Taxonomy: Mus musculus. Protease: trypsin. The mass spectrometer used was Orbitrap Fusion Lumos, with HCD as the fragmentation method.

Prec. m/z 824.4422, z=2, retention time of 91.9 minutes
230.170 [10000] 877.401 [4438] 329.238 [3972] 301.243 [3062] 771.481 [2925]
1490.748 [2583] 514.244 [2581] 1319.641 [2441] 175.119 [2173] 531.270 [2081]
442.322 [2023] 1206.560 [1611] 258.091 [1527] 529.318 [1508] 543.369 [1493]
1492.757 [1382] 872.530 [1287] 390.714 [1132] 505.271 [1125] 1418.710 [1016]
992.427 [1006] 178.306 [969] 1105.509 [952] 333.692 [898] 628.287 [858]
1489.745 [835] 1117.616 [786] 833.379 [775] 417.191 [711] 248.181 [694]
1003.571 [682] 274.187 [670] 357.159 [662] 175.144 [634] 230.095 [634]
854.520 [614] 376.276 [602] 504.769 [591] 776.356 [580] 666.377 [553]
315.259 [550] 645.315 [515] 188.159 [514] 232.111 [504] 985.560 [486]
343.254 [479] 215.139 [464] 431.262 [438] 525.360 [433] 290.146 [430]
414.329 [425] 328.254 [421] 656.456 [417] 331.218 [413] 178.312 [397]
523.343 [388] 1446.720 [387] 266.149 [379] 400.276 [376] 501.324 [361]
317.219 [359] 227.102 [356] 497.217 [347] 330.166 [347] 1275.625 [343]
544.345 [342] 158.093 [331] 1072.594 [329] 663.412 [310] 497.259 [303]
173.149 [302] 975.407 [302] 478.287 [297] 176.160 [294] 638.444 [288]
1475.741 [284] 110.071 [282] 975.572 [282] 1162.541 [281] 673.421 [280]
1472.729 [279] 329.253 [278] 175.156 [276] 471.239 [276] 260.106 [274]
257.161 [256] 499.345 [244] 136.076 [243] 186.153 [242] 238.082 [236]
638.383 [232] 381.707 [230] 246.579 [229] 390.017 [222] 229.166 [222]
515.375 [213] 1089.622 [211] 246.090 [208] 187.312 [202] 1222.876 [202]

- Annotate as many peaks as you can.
  175.119 is y1 +R, 274.187 is y2 +V, 531.270 is y4 +PC[Carbamidomethyl], 645.315 is y5 +N, 776.356 is y6 +M, 877.401 is y7 +T, 992.427 is y8 +D, 1105.509 is y9 +L, 1206.560 is y10 +T, 1319.641 is y11 +L, 329.238 is b1 +[TMT6plex]-V, 442.322 is b2 +L, 543.369 is b3 +T, 656.456 is b4 +L, 771.481 is b5 +D, 872.530 is b6 +T, 1003.571 is b7 +M, 1117.616 is b8 +N, 158.093 is y1-17, 257.161 is y2-17, 417.191 is y3-17, 514.244 is y4-17, 628.287 is y5-17, 975.407 is y8-17, 525.360 is b3-18, 638.444 is b4-18, 854.520 is b6-18, 985.560 is b7-18, 301.243 is a1, 414.329 is a2, 515.375 is a3, 975.572 is a7, 1089.622 is a8, 215.139 is int. LT, 230.095 is int. PC[Carbamidomethyl]-28, 232.111 is int. C[Carbamidomethyl]V-28, 246.090 is int. MN, 258.091 is int. PC[Carbamidomethyl], 260.106 is int. C[Carbamidomethyl]V, 330.166 is int. TLD, 357.159 is int. PC[Carbamidomethyl]V, 230.170 is whole tag

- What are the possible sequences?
  [TMT6plex]-VLTLDTMNPC[Carbamidomethyl]VR
Conf.: near certain, 99%
Runners-up: none in contention